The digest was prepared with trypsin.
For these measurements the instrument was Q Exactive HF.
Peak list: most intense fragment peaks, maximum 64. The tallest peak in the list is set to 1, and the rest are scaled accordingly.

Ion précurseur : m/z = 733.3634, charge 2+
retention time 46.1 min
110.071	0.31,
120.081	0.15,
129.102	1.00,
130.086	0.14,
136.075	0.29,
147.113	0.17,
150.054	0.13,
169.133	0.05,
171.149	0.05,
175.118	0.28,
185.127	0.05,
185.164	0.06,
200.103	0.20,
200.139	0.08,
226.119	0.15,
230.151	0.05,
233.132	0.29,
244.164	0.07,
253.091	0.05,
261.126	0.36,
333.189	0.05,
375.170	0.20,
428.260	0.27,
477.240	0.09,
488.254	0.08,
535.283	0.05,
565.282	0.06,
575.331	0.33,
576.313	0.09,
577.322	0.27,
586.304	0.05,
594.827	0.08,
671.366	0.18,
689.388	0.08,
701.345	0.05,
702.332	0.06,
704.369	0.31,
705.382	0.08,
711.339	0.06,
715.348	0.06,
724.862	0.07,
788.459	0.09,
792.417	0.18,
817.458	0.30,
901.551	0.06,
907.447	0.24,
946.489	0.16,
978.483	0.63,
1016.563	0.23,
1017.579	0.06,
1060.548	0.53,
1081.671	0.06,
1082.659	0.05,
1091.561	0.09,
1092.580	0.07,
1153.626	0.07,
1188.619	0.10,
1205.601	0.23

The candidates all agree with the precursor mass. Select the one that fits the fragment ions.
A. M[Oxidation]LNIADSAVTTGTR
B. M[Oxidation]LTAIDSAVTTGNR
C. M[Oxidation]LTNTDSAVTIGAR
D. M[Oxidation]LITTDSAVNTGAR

A, sequence M[Oxidation]LNIADSAVTTGTR. Match counts for b and y ions: 12 for A, 3 for B, 3 for C and 4 for D.

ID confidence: 0.90
Peak labels: 175.118 y1 | 233.132 a2 | 261.126 b2 | 333.189 y3 | 375.170 b3 | 488.254 b4 | 535.283 y5 | 705.382 y7 | 724.862 parent-NH3++ | 792.417 y8 | 907.447 y9 | 978.483 y10 | 1091.561 y11 | 1205.601 y12